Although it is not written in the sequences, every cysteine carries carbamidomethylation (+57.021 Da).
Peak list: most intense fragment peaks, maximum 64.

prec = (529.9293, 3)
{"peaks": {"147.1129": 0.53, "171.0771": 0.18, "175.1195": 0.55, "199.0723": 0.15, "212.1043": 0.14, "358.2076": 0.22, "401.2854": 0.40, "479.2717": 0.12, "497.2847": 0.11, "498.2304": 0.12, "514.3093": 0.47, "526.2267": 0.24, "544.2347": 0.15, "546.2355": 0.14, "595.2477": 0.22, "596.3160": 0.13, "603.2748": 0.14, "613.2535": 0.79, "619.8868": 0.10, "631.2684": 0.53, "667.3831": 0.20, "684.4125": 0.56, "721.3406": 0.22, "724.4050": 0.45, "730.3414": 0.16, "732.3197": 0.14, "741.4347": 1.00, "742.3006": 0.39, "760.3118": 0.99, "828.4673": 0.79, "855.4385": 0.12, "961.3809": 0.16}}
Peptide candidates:
  EERESESGGLRPNK (prob. 0.99)
Chemical formula: C63H106N22O26; Calculated monoisotopic mass: 1586.7649 Da; Precursor error: +0.8 ppm; Explained intensity: 78%; Cleavages seen: 9 of 13; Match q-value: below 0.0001; Protein match: Mediator of RNA polymerase II transcription subunit 8 (MED8, Q96G25); Species: Homo sapiens; Neutral mass: 1586.766 Da; Order not shown by the fragments: E1-E4, P12-N13
Peak labels: y1 (147.1129); y3 (358.2076); y4 (514.3093); y6 (684.4125); y7 (741.4347); y8 (828.4673); b4 (544.2347); b5 (631.2684); b6 (760.3118); b9 (961.3809); b13++ (721.3406); y4-NH3 (497.2847); y6-NH3 (667.3831); y7-NH3 (724.4050); b4-H2O (526.2267); b5-H2O (613.2535); b6-H2O (742.3006); a5 (603.2748); a6 (732.3197); int. PN (212.1043)

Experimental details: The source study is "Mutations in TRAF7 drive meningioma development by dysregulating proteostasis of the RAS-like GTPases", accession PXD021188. Biological source: Homo sapiens. Experimental condition: material: primary meningeal cells; extract: tryptic digest, total proteome. Enzyme used for proteolysis: trypsin. Spectrometer: Q Exactive HF.